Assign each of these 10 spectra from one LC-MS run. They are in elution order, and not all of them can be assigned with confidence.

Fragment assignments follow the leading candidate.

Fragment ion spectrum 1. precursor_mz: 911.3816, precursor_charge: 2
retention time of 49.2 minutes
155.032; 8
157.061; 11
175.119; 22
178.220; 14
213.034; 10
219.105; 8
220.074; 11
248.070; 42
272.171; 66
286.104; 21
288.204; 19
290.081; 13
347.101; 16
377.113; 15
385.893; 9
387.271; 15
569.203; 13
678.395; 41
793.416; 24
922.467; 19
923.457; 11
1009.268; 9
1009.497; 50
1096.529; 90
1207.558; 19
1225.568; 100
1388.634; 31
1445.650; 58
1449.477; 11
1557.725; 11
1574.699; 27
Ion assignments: 175.119 y1 | 220.074 a2 | 248.070 b2 | 288.204 y2 | 290.081 internal C[+57.0215]E | 347.101 internal C[+57.0215]EG | 377.113 b3 | 387.271 y3 | 678.395 y5 | 793.416 y6 | 922.467 y7 | 1009.497 y8 | 1096.529 y9 | 1207.558 y10-H2O | 1225.568 y10 | 1388.634 y11 | 1445.650 y12 | 1574.699 y13
Ranked matches:
- SC[+57.0215]EGYESSEDQYVLR (prob. 99%)
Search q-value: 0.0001 | Measured neutral mass: 1820.749 Da

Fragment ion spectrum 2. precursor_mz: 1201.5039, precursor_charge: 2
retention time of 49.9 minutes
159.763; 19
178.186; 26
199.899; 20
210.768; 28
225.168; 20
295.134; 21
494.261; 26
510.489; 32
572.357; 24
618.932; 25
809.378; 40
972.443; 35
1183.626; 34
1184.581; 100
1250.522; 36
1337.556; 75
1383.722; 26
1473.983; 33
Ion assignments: 494.261 y4 | 809.378 y9 | 972.443 y10 | 1250.522 y12 | 1337.556 y13
Ranked matches:
- YSIDDQSQQSYDYGGSGGPYSK (prob. 60%)
Measured neutral mass: 2400.993 Da

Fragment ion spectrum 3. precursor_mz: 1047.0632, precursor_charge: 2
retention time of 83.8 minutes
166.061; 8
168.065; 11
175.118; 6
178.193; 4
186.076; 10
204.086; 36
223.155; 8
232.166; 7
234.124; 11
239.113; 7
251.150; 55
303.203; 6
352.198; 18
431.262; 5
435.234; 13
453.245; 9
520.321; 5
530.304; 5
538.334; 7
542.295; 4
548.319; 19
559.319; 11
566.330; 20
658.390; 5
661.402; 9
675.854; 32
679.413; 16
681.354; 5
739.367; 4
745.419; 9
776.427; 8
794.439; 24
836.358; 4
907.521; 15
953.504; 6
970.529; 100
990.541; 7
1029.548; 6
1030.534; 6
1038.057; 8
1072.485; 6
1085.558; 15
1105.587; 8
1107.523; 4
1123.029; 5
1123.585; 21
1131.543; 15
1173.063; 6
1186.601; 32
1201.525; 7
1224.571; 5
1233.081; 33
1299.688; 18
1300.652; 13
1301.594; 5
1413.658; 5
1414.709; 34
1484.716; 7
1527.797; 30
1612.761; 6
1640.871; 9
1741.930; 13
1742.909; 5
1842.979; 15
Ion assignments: -
Ranked matches: no reliable match
Measured neutral mass: 2092.112 Da

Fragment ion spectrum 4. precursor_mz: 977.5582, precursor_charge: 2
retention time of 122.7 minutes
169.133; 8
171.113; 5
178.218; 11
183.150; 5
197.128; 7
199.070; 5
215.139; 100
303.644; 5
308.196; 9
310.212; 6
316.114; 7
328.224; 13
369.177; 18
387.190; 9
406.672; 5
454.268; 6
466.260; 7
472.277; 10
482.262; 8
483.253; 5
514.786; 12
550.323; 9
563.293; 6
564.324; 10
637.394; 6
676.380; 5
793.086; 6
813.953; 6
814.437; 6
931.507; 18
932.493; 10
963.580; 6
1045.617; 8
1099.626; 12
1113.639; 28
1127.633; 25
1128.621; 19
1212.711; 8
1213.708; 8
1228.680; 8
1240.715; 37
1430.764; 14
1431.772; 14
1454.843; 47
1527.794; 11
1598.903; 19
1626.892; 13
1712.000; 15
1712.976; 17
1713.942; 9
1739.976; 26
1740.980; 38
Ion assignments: 171.113 b2 | 197.128 y2-H2O | 215.139 y2 | 308.196 internal LPP | 310.212 y3-H2O | 328.224 y3 | 369.177 b4-H2O | 387.190 b4 | 482.262 b5-H2O | 813.953 b15 2+ | 1430.764 b13 | 1431.772 b13 13C | 1454.843 y13 | 1598.903 a15 | 1626.892 b15 | 1739.976 b16 | 1740.980 b16 13C
Ranked matches:
- GLESLPPLRPQQNPVLPV (prob. 90%)
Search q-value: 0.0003 | Measured neutral mass: 1953.102 Da

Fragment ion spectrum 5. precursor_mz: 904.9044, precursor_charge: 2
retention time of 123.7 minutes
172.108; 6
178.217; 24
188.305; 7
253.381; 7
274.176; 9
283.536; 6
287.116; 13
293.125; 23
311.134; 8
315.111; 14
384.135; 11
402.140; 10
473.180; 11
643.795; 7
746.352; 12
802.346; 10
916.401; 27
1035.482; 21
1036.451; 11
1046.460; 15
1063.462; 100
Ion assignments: 274.176 y3 | 315.111 internal PGC[+57.0215] | 473.180 internal PGC[+57.0215]SA | 746.352 y8 | 802.346 b7 | 916.401 b8 | 1063.462 b9
Ranked matches:
- HGPDTFFNFPGC[+57.0215]SAAAI (prob. 90%)
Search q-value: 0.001 | Measured neutral mass: 1807.794 Da

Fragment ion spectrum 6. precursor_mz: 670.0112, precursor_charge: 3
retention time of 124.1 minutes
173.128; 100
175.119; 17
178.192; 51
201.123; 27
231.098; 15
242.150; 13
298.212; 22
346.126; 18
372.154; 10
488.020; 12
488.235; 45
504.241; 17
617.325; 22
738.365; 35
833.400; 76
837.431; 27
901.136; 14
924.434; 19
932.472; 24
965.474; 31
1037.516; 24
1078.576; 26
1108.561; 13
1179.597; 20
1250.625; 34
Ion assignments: 173.128 a2 | 201.123 b2 | 231.098 internal TE | 488.235 y4 | 738.365 y6 | 924.434 y8 | 1037.516 y9 | 1108.561 y10 | 1179.597 y11 | 1250.625 y12
Ranked matches:
- SLTEDVLAAALADHLPEDK (prob. 90%)
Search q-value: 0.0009 | Measured neutral mass: 2007.012 Da

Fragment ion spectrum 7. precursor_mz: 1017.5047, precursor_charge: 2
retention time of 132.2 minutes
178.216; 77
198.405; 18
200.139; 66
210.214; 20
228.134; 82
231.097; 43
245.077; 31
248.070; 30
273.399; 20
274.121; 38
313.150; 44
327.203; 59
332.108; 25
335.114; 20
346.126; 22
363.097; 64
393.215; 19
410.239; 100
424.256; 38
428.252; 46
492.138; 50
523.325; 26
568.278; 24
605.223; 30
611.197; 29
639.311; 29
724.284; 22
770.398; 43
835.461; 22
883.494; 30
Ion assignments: 200.139 a2 | 228.134 b2 | 231.097 y2-H2O | 245.077 internal DE | 248.070 internal C[+57.0215]S | 274.121 internal LC[+57.0215] | 313.150 internal PNT | 327.203 b3 | 332.108 internal SDE | 346.126 y3-H2O | 363.097 internal C[+57.0215]SD | 410.239 b4-H2O | 428.252 b4 | 492.138 internal C[+57.0215]SDE | 523.325 b5-H2O | 611.197 y5 | 724.284 y6 | 835.461 b8-H2O
Ranked matches:
- NLVTLPNTTATAILC[+57.0215]SDET (prob. 90%)
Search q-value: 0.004 | Measured neutral mass: 2032.995 Da

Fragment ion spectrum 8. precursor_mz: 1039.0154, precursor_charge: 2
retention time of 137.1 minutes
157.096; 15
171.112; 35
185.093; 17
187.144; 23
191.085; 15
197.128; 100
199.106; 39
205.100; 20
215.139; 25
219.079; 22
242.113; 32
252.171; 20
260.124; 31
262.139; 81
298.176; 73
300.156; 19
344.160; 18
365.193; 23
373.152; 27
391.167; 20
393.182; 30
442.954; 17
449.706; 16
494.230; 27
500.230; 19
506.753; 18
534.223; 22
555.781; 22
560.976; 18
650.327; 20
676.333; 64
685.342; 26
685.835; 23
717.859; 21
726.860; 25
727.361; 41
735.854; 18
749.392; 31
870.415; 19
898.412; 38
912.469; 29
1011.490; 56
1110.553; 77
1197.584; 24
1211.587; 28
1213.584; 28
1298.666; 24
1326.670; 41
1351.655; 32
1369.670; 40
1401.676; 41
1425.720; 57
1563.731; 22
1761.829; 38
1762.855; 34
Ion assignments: 157.096 y2-H2O | 187.144 a2 | 197.128 b2-H2O | 215.139 b2 | 242.113 internal SAT-H2O | 260.124 internal SAT | 262.139 y3 | 298.176 b3-H2O | 300.156 internal TTP | 365.193 internal LNH | 391.167 internal SATM | 393.182 y4 | 494.230 y5 | 534.223 internal PTYGD | 1211.587 y12-NH3 | 1213.584 b11 | 1298.666 a12 | 1326.670 b12 | 1425.720 b13 | 1563.731 y15 | 1761.829 y17
Ranked matches:
- LTTPTYGDLNHLVSATMSGV (prob. 90%)
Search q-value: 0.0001 | Measured neutral mass: 2076.016 Da

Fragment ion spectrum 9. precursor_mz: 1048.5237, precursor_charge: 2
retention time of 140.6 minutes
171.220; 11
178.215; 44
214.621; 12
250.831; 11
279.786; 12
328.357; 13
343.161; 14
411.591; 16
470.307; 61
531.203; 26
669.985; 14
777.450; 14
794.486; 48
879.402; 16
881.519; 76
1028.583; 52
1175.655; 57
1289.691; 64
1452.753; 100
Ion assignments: 343.161 internal NDI | 470.307 y4 | 531.203 b5 | 794.486 y7 | 881.519 y8 | 1028.583 y9 | 1175.655 y10 | 1289.691 y11 | 1452.753 y12
Ranked matches:
- ATENDIYNFFSPLNPVRV (prob. 90%)
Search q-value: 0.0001 | Measured neutral mass: 2095.033 Da

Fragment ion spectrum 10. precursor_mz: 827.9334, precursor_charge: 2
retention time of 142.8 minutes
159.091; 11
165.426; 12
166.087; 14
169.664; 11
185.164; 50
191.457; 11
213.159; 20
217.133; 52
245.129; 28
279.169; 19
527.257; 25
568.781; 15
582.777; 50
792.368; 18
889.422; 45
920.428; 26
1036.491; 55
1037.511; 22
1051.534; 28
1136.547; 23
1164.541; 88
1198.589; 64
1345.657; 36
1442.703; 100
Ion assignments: 166.087 y1 | 185.164 a2 | 213.159 b2 | 217.133 internal PF-CO | 245.129 internal PF | 279.169 y2 | 1051.534 y8 | 1198.589 y9 | 1345.657 y10 | 1442.703 y11
Ranked matches:
- VLPFFERPDFQLF (prob. 99%)
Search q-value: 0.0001 | Measured neutral mass: 1653.852 Da

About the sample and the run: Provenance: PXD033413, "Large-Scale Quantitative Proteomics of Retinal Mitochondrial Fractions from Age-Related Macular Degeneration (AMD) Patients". The sample was taken from Homo sapiens. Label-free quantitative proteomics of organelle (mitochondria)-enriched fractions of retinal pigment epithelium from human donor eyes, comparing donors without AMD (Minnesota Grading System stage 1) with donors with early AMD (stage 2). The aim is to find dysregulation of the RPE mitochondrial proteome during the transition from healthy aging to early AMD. Recorded for this sample: material: retinal pigment epithelium, organelle-enriched fraction; clinical group: early AMD (Minnesota Grading System stage 2). Enzyme used for proteolysis: trypsin. These spectra were measured on Orbitrap Fusion Lumos.